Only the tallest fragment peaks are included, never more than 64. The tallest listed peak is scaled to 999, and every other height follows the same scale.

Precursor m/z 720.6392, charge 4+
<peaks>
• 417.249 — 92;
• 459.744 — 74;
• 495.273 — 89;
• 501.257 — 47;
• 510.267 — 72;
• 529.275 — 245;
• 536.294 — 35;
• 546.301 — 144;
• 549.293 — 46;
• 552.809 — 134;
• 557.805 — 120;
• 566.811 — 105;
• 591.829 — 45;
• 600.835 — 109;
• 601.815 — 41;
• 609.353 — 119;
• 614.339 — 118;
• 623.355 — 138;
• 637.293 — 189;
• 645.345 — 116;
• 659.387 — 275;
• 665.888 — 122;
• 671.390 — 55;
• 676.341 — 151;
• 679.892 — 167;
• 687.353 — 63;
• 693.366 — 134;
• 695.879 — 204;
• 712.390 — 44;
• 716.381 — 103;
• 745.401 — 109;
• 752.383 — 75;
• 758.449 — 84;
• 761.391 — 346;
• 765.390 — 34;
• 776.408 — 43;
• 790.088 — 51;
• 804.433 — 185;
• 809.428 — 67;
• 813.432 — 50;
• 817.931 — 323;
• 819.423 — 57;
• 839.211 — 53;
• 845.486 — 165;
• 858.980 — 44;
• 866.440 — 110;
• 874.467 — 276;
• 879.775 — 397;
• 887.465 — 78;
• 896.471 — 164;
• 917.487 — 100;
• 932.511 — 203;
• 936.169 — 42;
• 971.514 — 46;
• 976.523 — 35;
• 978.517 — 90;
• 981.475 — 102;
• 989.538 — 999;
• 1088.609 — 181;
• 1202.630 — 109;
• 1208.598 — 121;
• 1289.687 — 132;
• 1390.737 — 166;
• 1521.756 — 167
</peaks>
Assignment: GRTVDFKNTLLIMTSNVGSSVIEKGGR
How sure: confident
Mods: none; Formula: C123H211N37O40S; Matched intensity: 73%; Bonds covered: 19 of 26; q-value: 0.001; Neutral mass: 2878.528 Da; Order not shown by the fragments: G1-D5, K24-R27
Fragment matches:
<peaks>
• 417.249 — 92 y4;
• 459.744 — 74 b8²⁺;
• 495.273 — 89 y10²⁺;
• 501.257 — 47 b9-H2O²⁺;
• 510.267 — 72 b9²⁺;
• 529.275 — 245 b5;
• 536.294 — 35 y11-NH3²⁺;
• 546.301 — 144 y5;
• 549.293 — 46 n/a;
• 552.809 — 134 n/a;
• 557.805 — 120 b10-H2O²⁺;
• 566.811 — 105 b10²⁺;
• 591.829 — 45 n/a;
• 600.835 — 109 n/a;
• 601.815 — 41 n/a;
• 609.353 — 119 n/a;
• 614.339 — 118 b11-H2O²⁺;
• 623.355 — 138 b11²⁺;
• 637.293 — 189 n/a;
• 645.345 — 116 y13²⁺;
• 659.387 — 275 y6;
• 665.888 — 122 n/a;
• 671.390 — 55 b12-NH3²⁺;
• 676.341 — 151 b6;
• 679.892 — 167 b12²⁺;
• 687.353 — 63 y14-NH3²⁺;
• 693.366 — 134 n/a;
• 695.879 — 204 y14²⁺;
• 712.390 — 44 n/a;
• 716.381 — 103 precursor-NH3⁴⁺;
• 745.401 — 109 b13²⁺;
• 752.383 — 75 y15-H2O²⁺;
• 758.449 — 84 y7;
• 761.391 — 346 y15²⁺;
• 765.390 — 34 n/a;
• 776.408 — 43 n/a;
• 790.088 — 51 n/a;
• 804.433 — 185 b7;
• 809.428 — 67 y16-NH3²⁺;
• 813.432 — 50 n/a;
• 817.931 — 323 y16²⁺;
• 819.423 — 57 n/a;
• 839.211 — 53 n/a;
• 845.486 — 165 y8;
• 858.980 — 44 n/a;
• 866.440 — 110 n/a;
• 874.467 — 276 y17²⁺;
• 879.775 — 397 n/a;
• 887.465 — 78 b16-H2O²⁺;
• 896.471 — 164 b16²⁺;
• 917.487 — 100 n/a;
• 932.511 — 203 y9;
• 936.169 — 42 n/a;
• 971.514 — 46 y10-H2O;
• 976.523 — 35 n/a;
• 978.517 — 90 n/a;
• 981.475 — 102 n/a;
• 989.538 — 999 y10;
• 1088.609 — 181 y11;
• 1202.630 — 109 y12;
• 1208.598 — 121 n/a;
• 1289.687 — 132 y13;
• 1390.737 — 166 y14;
• 1521.756 — 167 y15
</peaks>

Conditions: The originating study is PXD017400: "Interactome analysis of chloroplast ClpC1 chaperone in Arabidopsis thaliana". The sample originates from Arabidopsis thaliana. Experimental condition: material: rosette leaf, StrepTactin affinity eluate. Protein cleavage by trypsin. Tandem mass spectra were obtained on Q Exactive.